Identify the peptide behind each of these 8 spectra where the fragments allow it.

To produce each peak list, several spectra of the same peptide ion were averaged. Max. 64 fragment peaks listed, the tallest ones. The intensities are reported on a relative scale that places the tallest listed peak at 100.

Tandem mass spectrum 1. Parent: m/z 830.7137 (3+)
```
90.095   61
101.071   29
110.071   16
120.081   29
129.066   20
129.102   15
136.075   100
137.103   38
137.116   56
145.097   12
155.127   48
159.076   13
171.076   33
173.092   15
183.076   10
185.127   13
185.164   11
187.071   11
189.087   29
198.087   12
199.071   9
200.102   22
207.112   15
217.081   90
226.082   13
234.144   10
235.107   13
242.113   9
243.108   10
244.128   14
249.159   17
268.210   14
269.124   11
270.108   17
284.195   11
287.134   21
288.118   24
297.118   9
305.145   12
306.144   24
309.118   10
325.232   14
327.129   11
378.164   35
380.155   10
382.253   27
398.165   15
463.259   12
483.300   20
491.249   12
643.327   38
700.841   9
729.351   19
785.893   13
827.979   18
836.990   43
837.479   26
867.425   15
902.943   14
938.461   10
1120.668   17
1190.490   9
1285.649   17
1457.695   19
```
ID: TDAQN[Deamidated]TAAYIGN[Deamidated]GDRAETYTGGLK[Deamidated]
Confidence in the match: 40%
Could also be: TDAQ[Deamidated]NTAAYIGN[Deamidated]GDRAETYTGGLK[Deamidated] (15%)
The doubt is over which residue is modified.
Fragment assignments (best match): 217.081 -> b2 | 288.118 -> b3 | 199.071 -> b2-H2O | 270.108 -> b3-H2O | 398.165 -> b4-H2O | 189.087 -> a2 | 244.128 -> internal TAA | 306.144 -> internal AAY | 101.071 -> Imm-Q | 136.075 -> Imm-Y

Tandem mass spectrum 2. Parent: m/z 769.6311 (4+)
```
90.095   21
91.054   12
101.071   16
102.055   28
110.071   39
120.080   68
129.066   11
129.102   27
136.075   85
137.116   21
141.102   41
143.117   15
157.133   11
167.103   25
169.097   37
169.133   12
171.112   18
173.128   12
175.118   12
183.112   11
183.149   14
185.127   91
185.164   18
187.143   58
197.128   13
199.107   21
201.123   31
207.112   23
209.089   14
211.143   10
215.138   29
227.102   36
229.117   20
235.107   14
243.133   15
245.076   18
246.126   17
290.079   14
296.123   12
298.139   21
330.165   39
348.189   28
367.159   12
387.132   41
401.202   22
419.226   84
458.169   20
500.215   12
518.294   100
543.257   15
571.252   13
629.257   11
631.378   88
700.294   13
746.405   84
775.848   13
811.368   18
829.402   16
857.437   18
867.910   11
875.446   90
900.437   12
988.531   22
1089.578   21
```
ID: APEC[Carbamidomethyl]IEFANKHNM[Carbamidomethyl]ALVT[Carbamidomethyl]IEDLVAYR[Carbamidomethyl]
Confidence in the match: 35%
Could also be: APEC[Carbamidomethyl]IEFANKH[Carbamidomethyl]NMALVT[Carbamidomethyl]IEDLVAYR[Carbamidomethyl] (25%); APEC[Carbamidomethyl]IEFANK[Carbamidomethyl]HNMALVT[Carbamidomethyl]IEDLVAYR[Carbamidomethyl] (20%); APEC[Carbamidomethyl]IEFANKHNMALVT[Carbamidomethyl]IE[Carbamidomethyl]DLVAYR[Carbamidomethyl] (5%)
The doubt is over which residue is modified.
Fragment assignments (best match): 169.097 -> b2 | 298.139 -> b3 | 458.169 -> b4 | 571.252 -> b5 | 700.294 -> b6 | 141.102 -> a2 | 543.257 -> a5 | 387.132 -> internal PEC[Carbamidomethyl] | 401.202 -> internal T[Carbamidomethyl]IE | 500.215 -> internal PEC[Carbamidomethyl]I | 629.257 -> internal PEC[Carbamidomethyl]IE | 102.055 -> Imm-E | 110.071 -> Imm-H | 120.080 -> Imm-F | 136.075 -> Imm-Y

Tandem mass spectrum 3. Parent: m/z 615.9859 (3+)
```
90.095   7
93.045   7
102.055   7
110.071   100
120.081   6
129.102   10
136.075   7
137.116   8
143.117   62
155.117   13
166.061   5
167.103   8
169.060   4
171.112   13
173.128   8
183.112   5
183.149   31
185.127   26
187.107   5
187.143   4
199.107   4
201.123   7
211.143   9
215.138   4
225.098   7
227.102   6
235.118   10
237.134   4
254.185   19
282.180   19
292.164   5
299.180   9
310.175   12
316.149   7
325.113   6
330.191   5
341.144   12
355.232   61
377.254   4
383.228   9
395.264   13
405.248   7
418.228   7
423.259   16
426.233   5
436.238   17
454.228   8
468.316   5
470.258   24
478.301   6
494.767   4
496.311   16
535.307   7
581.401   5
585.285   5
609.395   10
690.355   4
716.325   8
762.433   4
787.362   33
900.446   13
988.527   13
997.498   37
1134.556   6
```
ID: GIEGSSLDVPENIVHSGK[Label:13C(6)15N(2)]
Confidence in the match: 90%
Could also be: none
Mods: a heavy SILAC label on K18 | Chemical formula: C72[13C]6H128N20[15N]2O29 | Bonds covered: 6 of 17 | Order taken from the database: G1-I2, E3-V9, P10-E11, N12-I13, S16-K18
Fragment assignments: 299.180 -> y3 | 436.238 -> y4 | 535.307 -> y5 | 762.433 -> y7 | 988.527 -> y9 | 494.767 -> y9(2+) | 171.112 -> b2 | 137.116 -> y1-H2O | 418.228 -> y4-H2O | 143.117 -> a2 | 316.149 -> internal SLD | 341.144 -> internal PEN | 454.228 -> internal PENI | 690.355 -> internal PENIVH | 102.055 -> Imm-E | 110.071 -> Imm-H

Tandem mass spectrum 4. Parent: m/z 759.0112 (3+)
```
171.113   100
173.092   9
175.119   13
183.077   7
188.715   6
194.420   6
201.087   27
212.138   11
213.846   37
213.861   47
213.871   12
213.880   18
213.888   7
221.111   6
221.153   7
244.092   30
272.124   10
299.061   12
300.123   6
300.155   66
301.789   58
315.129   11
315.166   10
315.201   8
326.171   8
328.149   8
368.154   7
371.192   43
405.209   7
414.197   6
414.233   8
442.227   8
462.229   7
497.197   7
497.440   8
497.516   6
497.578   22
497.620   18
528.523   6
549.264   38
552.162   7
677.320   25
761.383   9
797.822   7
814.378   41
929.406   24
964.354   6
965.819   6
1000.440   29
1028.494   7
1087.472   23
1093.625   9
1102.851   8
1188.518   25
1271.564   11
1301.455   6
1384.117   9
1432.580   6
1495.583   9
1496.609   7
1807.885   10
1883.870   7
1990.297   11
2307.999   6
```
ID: AVEAAGGEVCMTRADHQSGTER
Confidence in the match: 99%
Could also be: none
Mods: none | Chemical formula: C89H147N31O35S2 | Bonds covered: 12 of 21 | Order taken from the database: A1-V2, G6-R13, T20-E21
Fragment assignments: 175.119 -> y1 | 405.209 -> y3 | 462.229 -> y4 | 549.264 -> y5 | 677.320 -> y6 | 814.378 -> y7 | 929.406 -> y8 | 1000.440 -> y9 | 171.113 -> b2 | 300.155 -> b3 | 371.192 -> b4 | 442.227 -> b5 | 414.233 -> a5 | 244.092 -> internal GGE | 272.124 -> internal EAA | 315.129 -> internal AGGE

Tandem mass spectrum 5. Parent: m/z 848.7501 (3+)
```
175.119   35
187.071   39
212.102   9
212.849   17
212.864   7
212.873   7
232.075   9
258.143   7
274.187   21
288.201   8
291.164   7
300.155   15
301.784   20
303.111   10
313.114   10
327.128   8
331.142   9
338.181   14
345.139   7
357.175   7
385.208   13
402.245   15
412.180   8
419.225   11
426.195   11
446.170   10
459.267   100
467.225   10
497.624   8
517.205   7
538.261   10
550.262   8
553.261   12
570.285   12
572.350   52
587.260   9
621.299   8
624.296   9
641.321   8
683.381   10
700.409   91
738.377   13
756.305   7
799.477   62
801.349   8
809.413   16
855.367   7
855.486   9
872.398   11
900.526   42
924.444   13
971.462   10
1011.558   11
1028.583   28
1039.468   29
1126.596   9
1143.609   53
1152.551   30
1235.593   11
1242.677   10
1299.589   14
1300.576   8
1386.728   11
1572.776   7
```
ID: GEVVNAAC[Carboxymethyl]AVDAGSVDQTVQLGQVR
Confidence in the match: 99%
Could also be: none
Mods: carboxymethylation on C8 | Chemical formula: C104H174N32O40S | Bonds covered: 16 of 24 | Order taken from the database: G1-E2, N5-A6, C8-A12, G13-S14
Fragment assignments: 175.119 -> y1 | 274.187 -> y2 | 402.245 -> y3 | 459.267 -> y4 | 572.350 -> y5 | 700.409 -> y6 | 799.477 -> y7 | 900.526 -> y8 | 1028.583 -> y9 | 1143.609 -> y10 | 1242.677 -> y11 | 1386.728 -> y13 | 187.071 -> b2 | 385.208 -> b4 | 570.285 -> b6 | 641.321 -> b7 | 683.381 -> y6-NH3 | 1011.558 -> y9-NH3 | 1235.593 -> y24-NH3(2+) | 553.261 -> b6-NH3 | 624.296 -> b7-NH3 | 855.367 -> b9-H2O | 258.143 -> a3 | 327.128 -> internal DQT-H2O | 345.139 -> internal DQT | 357.175 -> internal AVDA

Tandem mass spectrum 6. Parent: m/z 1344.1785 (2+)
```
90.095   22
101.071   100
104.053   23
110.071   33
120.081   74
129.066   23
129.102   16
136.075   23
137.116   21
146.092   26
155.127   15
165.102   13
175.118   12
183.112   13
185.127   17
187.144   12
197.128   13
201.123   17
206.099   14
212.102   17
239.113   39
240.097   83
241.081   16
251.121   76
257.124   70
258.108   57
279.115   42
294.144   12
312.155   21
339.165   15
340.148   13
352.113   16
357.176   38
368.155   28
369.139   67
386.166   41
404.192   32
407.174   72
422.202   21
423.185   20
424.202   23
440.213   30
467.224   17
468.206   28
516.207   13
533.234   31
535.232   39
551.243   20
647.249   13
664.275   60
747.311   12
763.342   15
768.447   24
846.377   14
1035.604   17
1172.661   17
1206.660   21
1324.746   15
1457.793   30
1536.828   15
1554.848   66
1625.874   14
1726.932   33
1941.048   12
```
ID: MFQQEVTITAPN[Deamidated]GLHTR[Deamidated]PAAQFVK[Deamidated]
Confidence in the match: 45%
Could also be: MFQQEVTITAPNGLHTR[Deamidated]PAAQ[Deamidated]FVK[Deamidated] (10%)
The doubt is over which residue is modified.
Fragment assignments (best match): 279.115 -> b2 | 407.174 -> b3 | 535.232 -> b4 | 664.275 -> b5 | 763.342 -> b6 | 647.249 -> b5-NH3 | 846.377 -> b7-H2O | 251.121 -> a2 | 339.165 -> internal QEV-H2O | 357.176 -> internal QEV | 368.155 -> internal QQE-H2O | 386.166 -> internal QQE | 404.192 -> internal FQQ | 533.234 -> internal FQQE | 101.071 -> Imm-Q | 104.053 -> Imm-M | 110.071 -> Imm-H | 120.081 -> Imm-F

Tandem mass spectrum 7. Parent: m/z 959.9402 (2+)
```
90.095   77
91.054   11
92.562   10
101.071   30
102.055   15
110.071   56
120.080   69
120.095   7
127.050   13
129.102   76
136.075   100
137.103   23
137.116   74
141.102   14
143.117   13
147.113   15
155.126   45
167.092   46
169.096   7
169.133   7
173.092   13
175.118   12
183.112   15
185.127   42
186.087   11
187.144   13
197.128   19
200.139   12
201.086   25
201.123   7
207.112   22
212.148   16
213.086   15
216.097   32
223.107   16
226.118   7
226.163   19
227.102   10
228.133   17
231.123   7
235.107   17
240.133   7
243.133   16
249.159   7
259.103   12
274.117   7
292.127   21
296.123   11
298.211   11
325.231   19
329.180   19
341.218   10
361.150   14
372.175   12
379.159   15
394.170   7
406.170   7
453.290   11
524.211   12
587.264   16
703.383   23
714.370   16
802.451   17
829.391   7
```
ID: FSGNYGNM[Oxidation]TEVSYQVAK[Label:13C(6)15N(2)]
Confidence in the match: 99%
Could also be: none
Mods: oxidation on M8 and a heavy SILAC label on K17 | Chemical formula: C77[13C]6H123N19[15N]2O29S | Bonds covered: 9 of 16 | Order taken from the database: F1-S2, Y5-E10, S12-Y13
Fragment assignments: 155.126 -> y1 | 226.163 -> y2 | 325.231 -> y3 | 453.290 -> y4 | 703.383 -> y6 | 802.451 -> y7 | 235.107 -> b2 | 292.127 -> b3 | 406.170 -> b4 | 137.116 -> y1-H2O | 274.117 -> b3-H2O | 207.112 -> a2 | 259.103 -> internal SGN | 361.150 -> internal SYQ-H2O | 379.159 -> internal SYQ | 101.071 -> Imm-Q | 102.055 -> Imm-E | 120.080 -> Imm-F | 136.075 -> Imm-Y

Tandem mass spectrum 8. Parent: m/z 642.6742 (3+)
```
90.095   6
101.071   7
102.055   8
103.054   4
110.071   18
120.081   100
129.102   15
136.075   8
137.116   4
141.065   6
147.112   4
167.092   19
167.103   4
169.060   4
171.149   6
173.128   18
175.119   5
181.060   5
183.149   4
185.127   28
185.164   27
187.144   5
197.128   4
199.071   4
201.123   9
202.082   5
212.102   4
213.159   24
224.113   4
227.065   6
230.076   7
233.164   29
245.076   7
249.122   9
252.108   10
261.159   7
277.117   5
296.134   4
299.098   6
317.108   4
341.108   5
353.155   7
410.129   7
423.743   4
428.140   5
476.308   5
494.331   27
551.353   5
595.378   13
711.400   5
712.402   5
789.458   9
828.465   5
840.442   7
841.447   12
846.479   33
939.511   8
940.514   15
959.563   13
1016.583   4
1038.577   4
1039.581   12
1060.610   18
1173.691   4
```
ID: IFEDNSLTIGH[Carbamidomethyl]TPLVR[Carbamidomethyl]
Confidence in the match: 55%
Could also be: none
Fragment assignments: 711.400 -> y12(2+) | 261.159 -> b2 | 233.164 -> a2 | 299.098 -> internal DNS-H2O | 317.108 -> internal DNS | 353.155 -> internal GH[Carbamidomethyl]T | 102.055 -> Imm-E | 110.071 -> Imm-H | 120.081 -> Imm-F

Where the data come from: Organism of origin: Escherichia coli. Precursor fragmentation: HCD.